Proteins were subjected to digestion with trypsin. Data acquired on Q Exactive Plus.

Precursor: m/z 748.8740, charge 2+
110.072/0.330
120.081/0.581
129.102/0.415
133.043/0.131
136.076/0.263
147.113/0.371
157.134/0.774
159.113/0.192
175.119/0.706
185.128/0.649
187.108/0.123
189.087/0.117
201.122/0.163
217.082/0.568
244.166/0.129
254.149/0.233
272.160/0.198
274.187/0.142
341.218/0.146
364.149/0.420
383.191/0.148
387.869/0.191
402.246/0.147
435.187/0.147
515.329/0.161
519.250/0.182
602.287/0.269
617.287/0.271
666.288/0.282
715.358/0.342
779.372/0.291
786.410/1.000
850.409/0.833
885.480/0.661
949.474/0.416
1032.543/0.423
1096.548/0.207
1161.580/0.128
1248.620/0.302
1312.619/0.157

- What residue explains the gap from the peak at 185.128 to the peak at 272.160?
  The separation is 87.032, consistent with serine (S) at residue mass 87.032.

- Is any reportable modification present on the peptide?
  Yes, the following: oxidation on M9.

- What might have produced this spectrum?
  ALSEFVALM(ox)NTER - 99%

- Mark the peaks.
  immonium F = 120.081, a2 = 157.134, y1 = 175.119, b2 = 185.128, internal SE-28 = 189.087, internal LS = 201.122, internal SE = 217.082, a3 = 244.166, b3-18 = 254.149, b3 = 272.160, internal SEF = 364.149, b4-18 = 383.191, y4 = 519.250, y5-64 = 602.287, y5 = 666.288, y6 = 779.372, y7-64 = 786.410, y7 = 850.409, y8-64 = 885.480, y8 = 949.474, y9-64 = 1032.543, y9 = 1096.548, y11-64 = 1248.620, y11 = 1312.619